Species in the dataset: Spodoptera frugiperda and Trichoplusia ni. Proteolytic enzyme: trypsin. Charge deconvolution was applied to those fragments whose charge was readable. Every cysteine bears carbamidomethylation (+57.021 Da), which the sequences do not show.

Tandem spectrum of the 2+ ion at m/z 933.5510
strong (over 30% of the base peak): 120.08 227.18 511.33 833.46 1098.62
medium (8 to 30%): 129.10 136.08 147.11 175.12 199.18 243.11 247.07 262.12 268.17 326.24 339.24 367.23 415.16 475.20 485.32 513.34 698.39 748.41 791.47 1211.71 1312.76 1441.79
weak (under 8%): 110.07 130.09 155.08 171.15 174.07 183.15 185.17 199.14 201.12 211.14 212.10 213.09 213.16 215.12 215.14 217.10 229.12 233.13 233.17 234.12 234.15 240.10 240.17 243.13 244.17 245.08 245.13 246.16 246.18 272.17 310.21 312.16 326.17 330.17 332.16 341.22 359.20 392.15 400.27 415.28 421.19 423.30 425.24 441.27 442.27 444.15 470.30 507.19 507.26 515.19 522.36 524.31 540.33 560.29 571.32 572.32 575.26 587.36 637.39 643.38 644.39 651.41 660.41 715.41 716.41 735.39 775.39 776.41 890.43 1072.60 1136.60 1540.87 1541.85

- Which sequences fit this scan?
  LLVVETLPLLSSLESPR [99%]

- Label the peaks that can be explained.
  y1: 175.12
a2: 199.18
b2: 227.18
y2: 272.17
int VET-H2O: 312.16
b3: 326.24
int VET: 330.17
y3: 359.20
b6-H2O: 637.39
y7: 775.39
y10: 1098.62
y11: 1211.71
y12: 1312.76
y13: 1441.79
y14: 1540.87

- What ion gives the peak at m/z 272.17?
  The peak at m/z 272.17 is y2: the last 2 residues (PR), charge 1+.